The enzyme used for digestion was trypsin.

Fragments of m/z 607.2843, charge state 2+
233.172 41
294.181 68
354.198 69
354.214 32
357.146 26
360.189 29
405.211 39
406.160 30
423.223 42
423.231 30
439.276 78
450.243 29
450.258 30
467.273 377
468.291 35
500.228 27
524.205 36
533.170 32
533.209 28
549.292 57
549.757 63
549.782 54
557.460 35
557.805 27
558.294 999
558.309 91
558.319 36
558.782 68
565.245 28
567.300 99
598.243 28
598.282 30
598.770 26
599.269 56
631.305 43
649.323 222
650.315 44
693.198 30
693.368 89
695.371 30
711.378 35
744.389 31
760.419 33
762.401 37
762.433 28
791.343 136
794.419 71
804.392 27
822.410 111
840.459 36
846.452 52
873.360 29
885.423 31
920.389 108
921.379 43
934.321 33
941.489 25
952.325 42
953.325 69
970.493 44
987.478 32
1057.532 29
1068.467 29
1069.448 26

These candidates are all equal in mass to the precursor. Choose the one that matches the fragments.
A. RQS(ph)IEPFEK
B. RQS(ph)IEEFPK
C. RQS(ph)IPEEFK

C, peptide RQS(ph)IPEEFK. Matched b and y ions: 5 for A, 3 for B and 7 for C.

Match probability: 99%
Labelled peaks: y2 at 294.181, y3 at 423.223, y5 at 649.323, y6 at 762.401, b4 at 565.245, b6 at 791.343, b7 at 920.389, y3-H2O at 405.211, y5-H2O at 631.305, y6-H2O at 744.389, b4-H3PO4 at 467.273, b6-H3PO4 at 693.368, b7-H3PO4 at 822.410, parent-H3PO4²⁺ at 558.294, parent-H2O²⁺ at 598.282, parent-NH3²⁺ at 598.770, internal EEF at 406.160